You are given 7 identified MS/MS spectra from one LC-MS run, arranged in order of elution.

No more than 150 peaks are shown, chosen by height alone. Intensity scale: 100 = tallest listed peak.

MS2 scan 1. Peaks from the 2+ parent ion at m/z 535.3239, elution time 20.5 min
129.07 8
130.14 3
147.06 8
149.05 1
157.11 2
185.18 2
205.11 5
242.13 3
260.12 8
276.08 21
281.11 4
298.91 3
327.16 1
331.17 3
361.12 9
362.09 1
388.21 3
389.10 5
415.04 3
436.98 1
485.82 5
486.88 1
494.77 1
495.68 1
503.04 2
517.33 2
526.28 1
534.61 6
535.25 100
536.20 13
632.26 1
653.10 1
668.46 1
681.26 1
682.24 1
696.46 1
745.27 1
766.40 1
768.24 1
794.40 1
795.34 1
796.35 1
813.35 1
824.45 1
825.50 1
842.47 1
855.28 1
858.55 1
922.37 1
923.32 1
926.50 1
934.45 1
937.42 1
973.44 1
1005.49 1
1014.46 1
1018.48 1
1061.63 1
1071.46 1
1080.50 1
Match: KYPPPVIQK - 0.95
Peak assignments:
* 147.06 = y(1)
* 388.21 = y(3)
* 681.26 = y(6)
* 389.10 = b(3)
* 682.24 = b(6)
* 129.07 = y(1)-H2O
* 361.12 = a(3)
* 526.28 = parent-H2O++

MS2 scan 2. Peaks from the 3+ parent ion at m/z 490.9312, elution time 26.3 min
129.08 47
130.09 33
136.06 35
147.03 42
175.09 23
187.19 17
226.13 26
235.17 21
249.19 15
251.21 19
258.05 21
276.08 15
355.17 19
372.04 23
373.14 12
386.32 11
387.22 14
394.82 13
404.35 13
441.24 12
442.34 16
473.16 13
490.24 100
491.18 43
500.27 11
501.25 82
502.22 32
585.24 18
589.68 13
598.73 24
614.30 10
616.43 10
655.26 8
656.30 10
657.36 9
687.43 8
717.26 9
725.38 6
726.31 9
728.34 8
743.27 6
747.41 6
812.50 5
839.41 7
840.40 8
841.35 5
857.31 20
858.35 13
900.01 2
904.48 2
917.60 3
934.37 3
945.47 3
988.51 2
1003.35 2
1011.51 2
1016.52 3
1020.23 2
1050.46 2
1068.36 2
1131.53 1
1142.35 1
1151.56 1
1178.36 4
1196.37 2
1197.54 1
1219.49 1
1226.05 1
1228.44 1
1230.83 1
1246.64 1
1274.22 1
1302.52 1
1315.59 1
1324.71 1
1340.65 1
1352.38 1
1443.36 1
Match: KLLDDASNIPQEK - 0.99
Peak assignments:
* 147.03 = y(1)
* 276.08 = y(2)
* 251.21 = y(4)++
* 614.30 = y(5)
* 728.34 = y(6)
* 355.17 = b(3)
* 585.24 = b(5)
* 656.30 = b(6)
* 743.27 = b(7)
* 372.04 = b(7)++
* 857.31 = b(8)
* 598.73 = b(11)++
* 129.08 = y(1)-H2O
* 258.05 = y(2)-H2O
* 725.38 = b(7)-H2O
* 726.31 = b(7)-NH3
* 839.41 = b(8)-H2O
* 1050.46 = b(10)-NH3
* 501.25 = y(4) or y(9)++
* 858.35 = b(8) isotope

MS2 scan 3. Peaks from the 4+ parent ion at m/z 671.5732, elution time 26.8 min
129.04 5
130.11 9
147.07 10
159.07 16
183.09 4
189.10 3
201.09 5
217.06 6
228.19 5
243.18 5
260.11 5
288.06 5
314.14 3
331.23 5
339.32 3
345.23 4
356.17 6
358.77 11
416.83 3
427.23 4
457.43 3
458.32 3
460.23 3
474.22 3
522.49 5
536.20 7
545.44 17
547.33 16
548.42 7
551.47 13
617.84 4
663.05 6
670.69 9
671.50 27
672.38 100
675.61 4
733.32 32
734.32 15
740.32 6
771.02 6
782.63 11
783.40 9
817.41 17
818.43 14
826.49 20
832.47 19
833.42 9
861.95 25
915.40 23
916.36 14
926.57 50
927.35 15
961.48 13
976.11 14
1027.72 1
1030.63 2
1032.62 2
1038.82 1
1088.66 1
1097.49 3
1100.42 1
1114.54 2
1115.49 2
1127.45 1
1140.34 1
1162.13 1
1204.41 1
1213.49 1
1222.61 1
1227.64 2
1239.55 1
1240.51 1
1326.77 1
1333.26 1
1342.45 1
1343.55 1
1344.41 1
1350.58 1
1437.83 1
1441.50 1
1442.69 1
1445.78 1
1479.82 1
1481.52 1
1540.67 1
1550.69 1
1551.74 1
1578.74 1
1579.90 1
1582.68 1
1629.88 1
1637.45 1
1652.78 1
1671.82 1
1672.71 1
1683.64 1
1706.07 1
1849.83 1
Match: TDGVHDKDNTRPGGNSAEVWSEAIK - 0.99
Peak assignments:
* 147.07 = y(1)
* 260.11 = y(2)
* 331.23 = y(3)
* 460.23 = y(4)
* 547.33 = y(5)
* 733.32 = y(6)
* 832.47 = y(7)
* 416.83 = y(7)++
* 961.48 = y(8)
* 1032.62 = y(9)
* 771.02 = y(21)+++
* 217.06 = b(2)
* 1239.55 = b(11)
* 782.63 = b(15)++
* 522.49 = b(15)+++
* 826.49 = b(16)++
* 861.95 = b(17)++
* 926.57 = b(18)++
* 976.11 = b(19)++
* 129.04 = y(1)-H2O
* 130.11 = y(1)-NH3
* 243.18 = y(2)-NH3
* 314.14 = y(3)-NH3
* 356.17 = b(4)-NH3
* 1222.61 = b(11)-NH3
* 189.10 = a(2)
* 345.23 = a(4)
* 551.47 = b(16)+++ or y(10)-H2O++
* 817.41 = b(16)-H2O++ or y(23)-H2O+++
* 159.07 = immonium W
* 548.42 = y(5) isotope
* 734.32 = y(6) isotope
* 833.42 = y(7) isotope
* 1240.51 = b(11) isotope

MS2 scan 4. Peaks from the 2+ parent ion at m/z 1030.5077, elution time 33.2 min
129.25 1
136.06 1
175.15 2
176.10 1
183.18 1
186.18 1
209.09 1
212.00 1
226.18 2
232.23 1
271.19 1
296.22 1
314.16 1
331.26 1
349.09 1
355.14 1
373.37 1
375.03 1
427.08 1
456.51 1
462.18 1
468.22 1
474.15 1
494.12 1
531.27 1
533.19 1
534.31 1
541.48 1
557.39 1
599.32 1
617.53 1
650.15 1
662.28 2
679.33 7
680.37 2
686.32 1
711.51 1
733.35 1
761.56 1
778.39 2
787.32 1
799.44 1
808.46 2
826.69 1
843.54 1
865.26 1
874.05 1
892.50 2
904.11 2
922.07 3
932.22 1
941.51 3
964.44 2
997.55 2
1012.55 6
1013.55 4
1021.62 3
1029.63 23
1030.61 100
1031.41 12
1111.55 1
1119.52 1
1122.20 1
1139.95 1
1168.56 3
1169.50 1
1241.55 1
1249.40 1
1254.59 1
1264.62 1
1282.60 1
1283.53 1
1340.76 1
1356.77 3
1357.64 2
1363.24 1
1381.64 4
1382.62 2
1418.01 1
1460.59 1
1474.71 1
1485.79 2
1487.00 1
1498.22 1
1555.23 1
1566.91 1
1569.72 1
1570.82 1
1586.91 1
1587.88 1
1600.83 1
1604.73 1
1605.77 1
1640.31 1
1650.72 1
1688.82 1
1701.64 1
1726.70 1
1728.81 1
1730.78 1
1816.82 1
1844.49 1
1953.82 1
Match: DKETTEGMGVAYVPNHIAK - 0.99
Peak assignments:
* 331.26 = y(3)
* 468.22 = y(4)
* 679.33 = y(6)
* 778.39 = y(7)
* 941.51 = y(8)
* 1012.55 = y(9)
* 1111.55 = y(10)
* 1168.56 = y(11)
* 1356.77 = y(13)
* 1485.79 = y(14)
* 1586.91 = y(15)
* 1816.82 = y(17)
* 373.37 = b(3)
* 474.15 = b(4)
* 892.50 = b(8)
* 1119.52 = b(11)
* 1282.60 = b(12)
* 1381.64 = b(13)
* 922.07 = b(17)++
* 314.16 = y(3)-NH3
* 662.28 = y(6)-NH3
* 1569.72 = y(15)-NH3
* 226.18 = b(2)-H2O
* 355.14 = b(3)-H2O
* 557.39 = b(5)-H2O
* 686.32 = b(6)-H2O
* 932.22 = b(9)-NH3
* 1264.62 = b(12)-H2O
* 1460.59 = b(14)-H2O
* 733.35 = a(7)
* 1254.59 = a(12)
* 1701.64 = a(16)
* 1021.62 = parent-H2O++
* 136.06 = immonium Y
* 680.37 = y(6) isotope
* 1013.55 = y(9) isotope
* 1169.50 = y(11) isotope
* 1283.53 = b(12) isotope
* 1357.64 = y(13) isotope
* 1382.62 = b(13) isotope
* 1570.82 = y(15)-NH3 isotope
* 1587.88 = y(15) isotope

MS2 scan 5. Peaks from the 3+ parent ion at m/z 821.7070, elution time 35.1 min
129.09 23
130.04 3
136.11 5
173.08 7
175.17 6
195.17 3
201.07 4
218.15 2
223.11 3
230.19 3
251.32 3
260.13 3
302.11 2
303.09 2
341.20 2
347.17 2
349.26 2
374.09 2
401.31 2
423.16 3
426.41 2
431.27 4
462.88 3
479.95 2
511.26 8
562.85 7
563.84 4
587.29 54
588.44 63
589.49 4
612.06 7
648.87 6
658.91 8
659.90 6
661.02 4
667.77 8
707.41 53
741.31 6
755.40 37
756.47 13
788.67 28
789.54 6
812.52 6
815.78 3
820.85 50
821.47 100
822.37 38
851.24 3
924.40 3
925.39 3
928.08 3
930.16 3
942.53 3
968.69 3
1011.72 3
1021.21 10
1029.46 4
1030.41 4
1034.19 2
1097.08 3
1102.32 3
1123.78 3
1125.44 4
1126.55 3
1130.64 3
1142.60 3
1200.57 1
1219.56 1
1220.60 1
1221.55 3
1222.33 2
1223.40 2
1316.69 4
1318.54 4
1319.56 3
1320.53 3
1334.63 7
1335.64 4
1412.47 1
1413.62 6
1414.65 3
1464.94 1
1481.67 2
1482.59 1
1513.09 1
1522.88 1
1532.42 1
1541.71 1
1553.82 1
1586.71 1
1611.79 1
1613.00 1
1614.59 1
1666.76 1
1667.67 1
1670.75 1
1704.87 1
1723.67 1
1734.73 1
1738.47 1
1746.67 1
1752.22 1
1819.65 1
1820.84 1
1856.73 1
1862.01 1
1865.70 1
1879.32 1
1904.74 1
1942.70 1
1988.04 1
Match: MKYSVDEEFPDLSAHNNHMAK - 0.90
Peak assignments:
* 218.15 = y(2)
* 349.26 = y(3)
* 175.17 = y(3)++
* 851.24 = y(7)
* 426.41 = y(7)++
* 1334.63 = y(12)
* 667.77 = y(12)++
* 1481.67 = y(13)
* 741.31 = y(13)++
* 928.08 = y(16)++
* 1021.21 = y(18)++
* 260.13 = b(2)
* 423.16 = b(3)
* 1541.71 = b(13)
* 1123.78 = b(19)++
* 129.09 = y(1)-H2O
* 201.07 = y(2)-NH3
* 1316.69 = y(12)-H2O
* 658.91 = y(12)-H2O++
* 707.41 = b(6)-NH3
* 815.78 = parent-H2O+++
* 136.11 = immonium Y
* 1335.64 = y(12) isotope
* 1482.59 = y(13) isotope

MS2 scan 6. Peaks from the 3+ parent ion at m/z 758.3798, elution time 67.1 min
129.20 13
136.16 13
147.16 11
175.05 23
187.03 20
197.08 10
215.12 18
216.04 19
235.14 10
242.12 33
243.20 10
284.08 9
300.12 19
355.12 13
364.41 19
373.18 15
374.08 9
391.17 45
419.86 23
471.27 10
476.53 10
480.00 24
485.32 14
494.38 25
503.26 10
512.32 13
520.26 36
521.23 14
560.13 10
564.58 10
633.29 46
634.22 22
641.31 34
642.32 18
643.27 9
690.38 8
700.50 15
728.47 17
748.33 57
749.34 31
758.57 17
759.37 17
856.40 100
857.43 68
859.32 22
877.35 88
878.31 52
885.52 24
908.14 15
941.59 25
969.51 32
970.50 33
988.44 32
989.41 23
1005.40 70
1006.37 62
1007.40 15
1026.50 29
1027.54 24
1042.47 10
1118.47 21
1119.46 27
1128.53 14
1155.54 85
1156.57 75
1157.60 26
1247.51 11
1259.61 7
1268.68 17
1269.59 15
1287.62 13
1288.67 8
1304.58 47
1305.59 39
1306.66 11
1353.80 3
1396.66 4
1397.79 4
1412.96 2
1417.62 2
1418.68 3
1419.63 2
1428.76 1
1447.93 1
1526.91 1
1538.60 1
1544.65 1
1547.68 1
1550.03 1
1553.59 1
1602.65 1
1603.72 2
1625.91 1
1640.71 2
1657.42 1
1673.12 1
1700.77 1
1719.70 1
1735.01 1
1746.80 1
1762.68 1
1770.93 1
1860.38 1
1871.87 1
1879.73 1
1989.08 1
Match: IRELESQIGELQEDLESER - 0.99
Peak assignments:
* 175.05 = y(1)
* 391.17 = y(3)
* 520.26 = y(4)
* 633.29 = y(5)
* 748.33 = y(6)
* 877.35 = y(7)
* 1005.40 = y(8)
* 1118.47 = y(9)
* 560.13 = y(9)++
* 1247.51 = y(10)
* 1304.58 = y(11)
* 1417.62 = y(12)
* 512.32 = b(4)
* 641.31 = b(5)
* 728.47 = b(6)
* 856.40 = b(7)
* 969.51 = b(8)
* 485.32 = b(8)++
* 1026.50 = b(9)
* 1155.54 = b(10)
* 1268.68 = b(11)
* 1396.66 = b(12)
* 1640.71 = b(14)
* 373.18 = y(3)-H2O
* 859.32 = y(7)-H2O
* 242.12 = a(2)
* 503.26 = y(8)++ or y(4)-NH3
* 521.23 = y(4) isotope
* 634.22 = y(5) isotope
* 642.32 = b(5) isotope
* 749.34 = y(6) isotope
* 857.43 = b(7) isotope
* 878.31 = y(7) isotope
* 1027.54 = b(9) isotope
* 1156.57 = b(10) isotope
* 1269.59 = b(11) isotope
* 1305.59 = y(11) isotope
* 1397.79 = b(12) isotope

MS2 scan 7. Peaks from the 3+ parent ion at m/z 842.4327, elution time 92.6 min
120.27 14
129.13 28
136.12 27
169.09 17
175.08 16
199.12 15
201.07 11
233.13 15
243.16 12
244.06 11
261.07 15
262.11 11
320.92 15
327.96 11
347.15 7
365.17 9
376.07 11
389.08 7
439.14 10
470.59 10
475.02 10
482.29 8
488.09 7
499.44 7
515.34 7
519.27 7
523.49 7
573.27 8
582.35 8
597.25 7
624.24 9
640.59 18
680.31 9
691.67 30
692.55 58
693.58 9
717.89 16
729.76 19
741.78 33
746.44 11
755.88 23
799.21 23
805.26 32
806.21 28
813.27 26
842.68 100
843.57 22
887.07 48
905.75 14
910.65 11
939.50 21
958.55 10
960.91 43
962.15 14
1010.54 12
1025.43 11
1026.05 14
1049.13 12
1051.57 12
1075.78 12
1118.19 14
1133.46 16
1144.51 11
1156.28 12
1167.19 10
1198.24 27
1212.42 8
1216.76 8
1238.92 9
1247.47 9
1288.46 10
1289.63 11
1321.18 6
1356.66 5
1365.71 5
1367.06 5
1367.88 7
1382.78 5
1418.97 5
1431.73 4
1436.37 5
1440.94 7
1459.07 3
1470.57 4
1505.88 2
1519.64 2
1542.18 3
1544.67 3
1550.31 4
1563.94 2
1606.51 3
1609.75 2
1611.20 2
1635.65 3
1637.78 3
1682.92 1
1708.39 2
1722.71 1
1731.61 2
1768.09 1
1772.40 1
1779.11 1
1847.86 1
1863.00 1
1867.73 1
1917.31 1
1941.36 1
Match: MEDTEFYKVPFQAALDLVRPR - 0.99
Peak assignments:
* 175.08 = y(1)
* 640.59 = y(5)
* 320.92 = y(5)++
* 939.50 = y(8)
* 470.59 = y(8)++
* 1010.54 = y(9)
* 1382.78 = y(12)
* 691.67 = y(12)++
* 741.78 = y(13)++
* 1609.75 = y(14)
* 805.26 = y(14)++
* 887.07 = y(15)++
* 960.91 = y(16)++
* 1025.43 = y(17)++
* 1075.78 = y(18)++
* 1133.46 = y(19)++
* 755.88 = y(19)+++
* 799.21 = y(20)+++
* 261.07 = b(2)
* 376.07 = b(3)
* 1365.71 = y(12)-NH3
* 243.16 = b(2)-H2O
* 1167.19 = b(20)-H2O++
* 233.13 = a(2)
* 120.27 = immonium F
* 136.12 = immonium Y

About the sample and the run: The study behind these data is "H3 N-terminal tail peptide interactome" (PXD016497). The sample material stems from Xenopus laevis. Recorded for this sample: material: egg extract; extract: biotinylated H3.3 N-terminal tail peptide pull-down, streptavidin beads. The peptides come from proteins digested with trypsin. Spectra were acquired by HCD fragmentation; the instrument was Orbitrap Fusion. The fragment scans are low resolution (about ±0.5 m/z).